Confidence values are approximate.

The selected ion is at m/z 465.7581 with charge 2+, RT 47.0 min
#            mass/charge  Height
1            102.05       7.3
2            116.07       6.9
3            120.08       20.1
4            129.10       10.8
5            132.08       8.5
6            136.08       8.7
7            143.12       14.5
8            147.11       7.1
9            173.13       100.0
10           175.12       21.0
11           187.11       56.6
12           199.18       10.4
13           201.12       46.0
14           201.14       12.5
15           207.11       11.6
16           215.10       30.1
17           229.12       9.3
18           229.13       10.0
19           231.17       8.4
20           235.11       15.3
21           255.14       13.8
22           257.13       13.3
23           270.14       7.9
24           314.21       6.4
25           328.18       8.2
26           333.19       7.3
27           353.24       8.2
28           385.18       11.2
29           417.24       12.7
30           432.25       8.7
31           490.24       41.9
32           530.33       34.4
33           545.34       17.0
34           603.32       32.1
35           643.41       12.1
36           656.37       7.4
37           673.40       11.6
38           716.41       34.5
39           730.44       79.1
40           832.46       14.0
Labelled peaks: 175.12 -> y1+, 187.11 -> a2+, 215.10 -> b2+, 255.14 -> y2-NH3+, 314.21 -> internal LLS, 328.18 -> b3+, 490.24 -> y4+, 603.32 -> y5+, 716.41 -> y6+
Leading candidate: DVLLSMPR
How sure: almost certain
Other possibilities: -
PTMs: none | Mass error: +1.3 ppm | Matched intensity: 31% | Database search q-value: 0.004 | Precursor neutral mass: 929.502 Da | Peptide ends: one end was not made by the enzyme | Stretches of unproven order: D1-V2, S5-P7

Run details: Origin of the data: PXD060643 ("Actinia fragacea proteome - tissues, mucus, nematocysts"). The analysed material came from Actinia fragacea. The sample: extract: SDT buffer protein extract, trypsin digest. Digested with trypsin. Mass spectrometer used: Q Exactive HF.